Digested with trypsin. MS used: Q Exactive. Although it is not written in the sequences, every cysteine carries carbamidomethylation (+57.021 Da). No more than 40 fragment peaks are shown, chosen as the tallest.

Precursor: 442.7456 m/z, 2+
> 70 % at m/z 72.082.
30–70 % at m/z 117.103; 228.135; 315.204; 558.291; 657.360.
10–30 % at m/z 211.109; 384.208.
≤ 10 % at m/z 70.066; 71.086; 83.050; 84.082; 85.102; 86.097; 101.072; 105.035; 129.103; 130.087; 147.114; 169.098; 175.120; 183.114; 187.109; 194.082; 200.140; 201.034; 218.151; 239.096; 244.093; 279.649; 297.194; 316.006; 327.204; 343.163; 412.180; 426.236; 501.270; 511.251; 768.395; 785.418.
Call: VQVGGEPAK
Est. probability: 99%
Theoretical neutral mass: 883.4763 Da
Precursor error: +0.4 ppm
Share of listed intensity explained: 85%
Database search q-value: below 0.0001
Order taken from the database: G5-E6
Identified fragments: imm. V 72.082; b2 228.135; y7 657.360; y3 315.204; y6 558.291; y8-H2O²⁺ 384.208; b2-NH3 211.109; y8-NH3 768.395; a2 200.140; y1 147.114; y1-H2O 129.103; imm. P 70.066; y5 501.270; y3-H2O 297.194; internal GGE 244.093; internal VGGE 343.163; y2 218.151; y6²⁺ 279.649; y8 785.418; internal PA 169.098; y1-NH3 130.087; b3 327.204; imm. K-NH3 84.082; y4-H2O 426.236; imm. Q 101.072